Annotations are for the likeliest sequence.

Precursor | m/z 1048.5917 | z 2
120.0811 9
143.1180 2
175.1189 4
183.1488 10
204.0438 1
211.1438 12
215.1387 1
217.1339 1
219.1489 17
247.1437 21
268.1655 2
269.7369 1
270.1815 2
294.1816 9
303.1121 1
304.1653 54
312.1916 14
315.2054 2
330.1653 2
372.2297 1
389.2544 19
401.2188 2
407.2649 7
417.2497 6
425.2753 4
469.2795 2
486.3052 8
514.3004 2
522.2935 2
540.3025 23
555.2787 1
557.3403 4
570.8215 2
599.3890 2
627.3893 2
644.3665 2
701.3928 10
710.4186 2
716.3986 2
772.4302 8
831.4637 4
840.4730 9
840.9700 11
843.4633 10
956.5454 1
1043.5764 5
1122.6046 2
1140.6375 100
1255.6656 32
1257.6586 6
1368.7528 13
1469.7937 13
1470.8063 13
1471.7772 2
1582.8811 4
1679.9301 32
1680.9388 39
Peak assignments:
y1	175.1189
y3	389.2544
y4	486.3052
y5	557.3403
y6	644.3665
y7	701.3928
y8	772.4302
y9	843.4633
y11	1043.5764
y11 2+	522.2935
y12 2+	570.8215
y13	1255.6656
y14	1368.7528
y15	1469.7937
y16	1582.8811
y17	1679.9301
y17 2+	840.4730
b2	247.1437
b3	304.1653
b4	417.2497
b5	514.3004
b6	627.3893
b9	956.5454
b11	1140.6375
y4-NH3	469.2795
y17-H2O 2+	831.4637
b7-H2O	710.4186
a2	219.1489
a6	599.3890
int(LP-CO)	183.1488
int(LP)	211.1438
int(LT)	215.1387
int(GLP)	268.1655
int(VGL)	270.1815
int(PLT-H2O)	294.1816
int(PLT)	312.1916
int(TID)	330.1653
int(LPLT)	425.2753
int(PLTID)	540.3025
Imm-F	120.0811
y17 2+ iso1	840.9700
y15 iso1	1470.8063
y17 iso1	1680.9388
Shortlist:
#1 FVGLPLTIDPSLAAGSAPTLR (99%)
Matched intensity: 94%; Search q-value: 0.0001

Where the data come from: Cleaved with trypsin. Measured on Q Exactive.